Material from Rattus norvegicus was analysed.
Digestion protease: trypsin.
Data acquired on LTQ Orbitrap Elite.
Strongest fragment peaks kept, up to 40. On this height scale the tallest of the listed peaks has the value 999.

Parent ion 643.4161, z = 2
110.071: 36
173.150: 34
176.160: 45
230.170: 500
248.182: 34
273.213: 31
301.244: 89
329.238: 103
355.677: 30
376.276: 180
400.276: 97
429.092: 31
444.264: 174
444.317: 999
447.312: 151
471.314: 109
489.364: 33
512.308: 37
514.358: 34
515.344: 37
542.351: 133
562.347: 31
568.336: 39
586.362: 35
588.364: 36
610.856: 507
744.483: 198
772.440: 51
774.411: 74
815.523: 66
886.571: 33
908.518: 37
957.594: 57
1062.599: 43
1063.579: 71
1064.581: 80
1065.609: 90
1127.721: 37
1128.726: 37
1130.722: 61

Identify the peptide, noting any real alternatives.
[TMT6plex]-VAAAPGTLK[TMT6plex]
Match confidence: 0.99

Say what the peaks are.
376.276 (y1), 489.364 (y2), 744.483 (y5), 815.523 (y6), 957.594 (y8), 329.238 (b1), 400.276 (b2), 471.314 (b3), 542.351 (b4), 301.244 (a1), 514.358 (a4), 230.170 (intact tag)